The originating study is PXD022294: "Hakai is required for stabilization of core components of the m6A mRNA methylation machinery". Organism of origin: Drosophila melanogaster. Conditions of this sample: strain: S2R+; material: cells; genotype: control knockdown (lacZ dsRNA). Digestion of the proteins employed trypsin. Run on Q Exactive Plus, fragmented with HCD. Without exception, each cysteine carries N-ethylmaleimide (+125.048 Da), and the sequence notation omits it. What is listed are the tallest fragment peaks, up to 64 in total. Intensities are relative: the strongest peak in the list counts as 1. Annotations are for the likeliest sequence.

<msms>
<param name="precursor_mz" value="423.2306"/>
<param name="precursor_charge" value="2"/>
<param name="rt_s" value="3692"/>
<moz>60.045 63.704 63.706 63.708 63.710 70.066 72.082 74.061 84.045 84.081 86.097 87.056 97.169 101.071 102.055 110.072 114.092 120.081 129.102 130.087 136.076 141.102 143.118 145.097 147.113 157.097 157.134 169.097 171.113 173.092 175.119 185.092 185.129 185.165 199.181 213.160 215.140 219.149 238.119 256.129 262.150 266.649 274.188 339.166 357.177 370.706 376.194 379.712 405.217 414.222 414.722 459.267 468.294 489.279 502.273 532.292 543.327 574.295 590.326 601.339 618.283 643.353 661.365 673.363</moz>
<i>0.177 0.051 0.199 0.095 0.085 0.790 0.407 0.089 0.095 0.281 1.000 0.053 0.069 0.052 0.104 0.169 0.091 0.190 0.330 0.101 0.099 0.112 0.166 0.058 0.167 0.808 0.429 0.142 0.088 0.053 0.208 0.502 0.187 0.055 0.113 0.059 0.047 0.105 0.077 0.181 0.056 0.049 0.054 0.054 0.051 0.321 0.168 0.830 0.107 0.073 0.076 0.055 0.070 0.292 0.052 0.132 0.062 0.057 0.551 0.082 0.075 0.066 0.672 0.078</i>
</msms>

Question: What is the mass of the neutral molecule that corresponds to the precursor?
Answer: In daltons, 844.447, from (m/z − 1.00728) × 2.

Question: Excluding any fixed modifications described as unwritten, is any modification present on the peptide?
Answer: No reportable modification.

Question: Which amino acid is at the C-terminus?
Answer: Lysine (K).

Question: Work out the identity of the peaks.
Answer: y1 +K at 147.113, y5 at 590.326, y6 +A at 661.365, y7^2+ +P at 379.712, b2 +SP at 185.092, b3 +A at 256.129, y1-18 at 129.102, y1-17 at 130.087, y6-18 at 643.353, y7-18^2+ at 370.706, b3-18 at 238.119, a1 at 60.045, a2 at 157.097, precursor-18^2+ at 414.222, int PA-28 at 141.102, int AL-28 at 157.134, int PA at 169.097, int AL at 185.129, imm. P at 70.066, imm. K-17 at 84.081, imm. L/I at 86.097, precursor-18^2+ isotope at 414.722

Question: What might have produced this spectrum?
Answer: SPALWGSK
Estimated confidence: very likely

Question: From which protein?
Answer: Pol protein (pol, Q9GP60), residues 920 to 927.